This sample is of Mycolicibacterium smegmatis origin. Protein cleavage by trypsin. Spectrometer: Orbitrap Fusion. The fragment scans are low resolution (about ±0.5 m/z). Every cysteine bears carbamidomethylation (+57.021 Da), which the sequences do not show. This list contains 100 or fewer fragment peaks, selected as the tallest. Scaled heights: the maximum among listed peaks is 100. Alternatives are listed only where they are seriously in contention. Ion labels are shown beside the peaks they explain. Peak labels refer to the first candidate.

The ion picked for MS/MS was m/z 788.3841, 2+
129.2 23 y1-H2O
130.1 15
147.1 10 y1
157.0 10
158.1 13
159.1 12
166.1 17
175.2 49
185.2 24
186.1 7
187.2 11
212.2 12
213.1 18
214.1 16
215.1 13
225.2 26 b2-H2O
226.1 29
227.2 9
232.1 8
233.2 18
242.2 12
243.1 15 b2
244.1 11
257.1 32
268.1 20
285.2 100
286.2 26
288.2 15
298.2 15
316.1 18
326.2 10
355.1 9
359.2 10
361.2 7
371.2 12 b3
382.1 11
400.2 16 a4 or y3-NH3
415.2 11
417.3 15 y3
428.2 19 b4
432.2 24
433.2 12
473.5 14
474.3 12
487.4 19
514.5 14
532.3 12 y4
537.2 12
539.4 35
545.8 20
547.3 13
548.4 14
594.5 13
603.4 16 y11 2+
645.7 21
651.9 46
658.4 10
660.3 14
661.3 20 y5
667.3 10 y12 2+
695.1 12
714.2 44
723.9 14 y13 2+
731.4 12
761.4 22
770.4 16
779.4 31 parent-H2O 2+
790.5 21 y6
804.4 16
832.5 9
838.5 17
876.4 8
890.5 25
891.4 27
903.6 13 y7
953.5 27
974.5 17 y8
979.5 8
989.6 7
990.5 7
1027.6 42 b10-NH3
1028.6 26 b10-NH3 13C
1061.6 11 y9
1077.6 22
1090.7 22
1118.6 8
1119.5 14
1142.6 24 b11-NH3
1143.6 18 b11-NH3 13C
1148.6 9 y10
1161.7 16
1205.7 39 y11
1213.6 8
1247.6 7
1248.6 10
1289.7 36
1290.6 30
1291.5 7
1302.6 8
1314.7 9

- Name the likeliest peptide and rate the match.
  {"[Acetyl]-SLQGSSAIEEDRNK": 0.99}